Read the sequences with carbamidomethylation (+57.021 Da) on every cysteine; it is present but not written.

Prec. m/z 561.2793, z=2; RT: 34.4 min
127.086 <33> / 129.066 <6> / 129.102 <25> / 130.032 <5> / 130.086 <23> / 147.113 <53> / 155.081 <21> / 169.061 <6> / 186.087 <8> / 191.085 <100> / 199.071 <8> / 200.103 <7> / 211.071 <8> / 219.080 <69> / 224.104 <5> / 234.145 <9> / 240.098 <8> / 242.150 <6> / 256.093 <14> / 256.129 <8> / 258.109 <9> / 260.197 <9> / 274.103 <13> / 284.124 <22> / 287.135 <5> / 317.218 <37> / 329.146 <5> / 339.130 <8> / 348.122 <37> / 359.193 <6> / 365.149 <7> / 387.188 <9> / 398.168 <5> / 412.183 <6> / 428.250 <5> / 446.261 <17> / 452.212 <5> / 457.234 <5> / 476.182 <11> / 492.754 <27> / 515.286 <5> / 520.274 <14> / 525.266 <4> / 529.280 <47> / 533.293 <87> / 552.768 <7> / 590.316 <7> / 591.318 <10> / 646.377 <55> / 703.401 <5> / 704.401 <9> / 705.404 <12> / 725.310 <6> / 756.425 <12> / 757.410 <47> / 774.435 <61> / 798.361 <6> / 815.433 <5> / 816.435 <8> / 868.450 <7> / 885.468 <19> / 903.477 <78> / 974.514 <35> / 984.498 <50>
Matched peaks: 147.113 (y1 +K) | 260.197 (y2 +I) | 317.218 (y3 +G) | 446.261 (y4 +E) | 533.293 (y5 +S) | 646.377 (y6 +I) | 774.435 (y7 +Q) | 903.477 (y8 +E) | 974.514 (y9 +A) | 219.080 (b2 +M[Oxidation]A) | 348.122 (b3 +E) | 476.182 (b4 +Q) | 129.102 (y1-18) | 130.086 (y1-17) | 428.250 (y4-18) | 515.286 (y5-18) | 756.425 (y7-18) | 757.410 (y7-17) | 885.468 (y8-18) | 155.081 (b2-64) | 284.124 (b3-64) | 412.183 (b4-64) | 525.266 (b5-64) | 798.361 (b8-64) | 191.085 (a2) | 529.280 (parent-64^2) | 552.768 (parent-17^2) | 240.098 (int EQ-18) | 242.150 (int QI) | 256.093 (int SEG-18) | 258.109 (int EQ) | 274.103 (int SEG) | 329.146 (int AEQ) | 387.188 (int ISEG)
Ranked matches:
1. M[Oxidation]AEQISEGIK [99%]
Modifications: oxidation on M1; Elemental formula: C46H80N12O18S; Calculated mass: 1120.5434 Da; Mass error: +0.6 ppm; Matched intensity: 76%; Bonds covered: 9 of 9; Protein: Type A flavoprotein, putative (EHI_096710, B1N2F9); Measured neutral mass: 1120.544 Da

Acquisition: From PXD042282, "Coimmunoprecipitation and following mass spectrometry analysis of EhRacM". The biological source of the sample is Entamoeba histolytica HM-1:IMSS. The proteins underwent trypsin digestion. Acquisition was done on Orbitrap Fusion Lumos.